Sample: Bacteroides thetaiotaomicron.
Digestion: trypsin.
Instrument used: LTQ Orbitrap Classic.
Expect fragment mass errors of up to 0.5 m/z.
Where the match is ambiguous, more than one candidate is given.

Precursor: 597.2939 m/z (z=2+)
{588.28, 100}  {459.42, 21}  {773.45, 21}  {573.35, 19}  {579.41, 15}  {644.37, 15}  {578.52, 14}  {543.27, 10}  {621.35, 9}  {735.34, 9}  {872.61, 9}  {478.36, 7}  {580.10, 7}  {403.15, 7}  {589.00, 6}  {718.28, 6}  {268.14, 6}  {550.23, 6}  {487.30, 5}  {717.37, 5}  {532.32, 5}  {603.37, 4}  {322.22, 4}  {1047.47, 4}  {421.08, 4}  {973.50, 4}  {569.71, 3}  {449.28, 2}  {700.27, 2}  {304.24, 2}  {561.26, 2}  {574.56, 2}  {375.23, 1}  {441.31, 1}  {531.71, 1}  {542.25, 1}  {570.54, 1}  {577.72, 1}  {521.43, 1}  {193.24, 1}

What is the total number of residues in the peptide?
Number of residues: 11.

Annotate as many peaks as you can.
459.42: y4+; 573.35: y5+; 644.37: y6+; 773.45: y7+; 872.61: y8+; 973.50: y9+; 487.30: y9++; 322.22: b3+; 550.23: b5+; 621.35: b6+; 735.34: b7+; 1047.47: b10+; 441.31: y4-H2O+; 478.36: y9-H2O++; 403.15: b4-H2O+; 532.32: b5-H2O+; 603.37: b6-H2O+; 717.37: b7-H2O+; 718.28: b7-NH3+; 588.28: prec-H2O++

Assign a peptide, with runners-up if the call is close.
GYTVEANPNTK
How sure: 0.99
Not ruled out: none in contention

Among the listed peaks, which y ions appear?
y4, y5, y6, y7, y8 and y9.

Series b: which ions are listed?
b3, b5, b6, b7 and b10.

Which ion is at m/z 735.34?
The signal at m/z 735.34 is annotated b7+: the first 7 residues (GYTVEAN), charge 1+.

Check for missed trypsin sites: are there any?
There are none.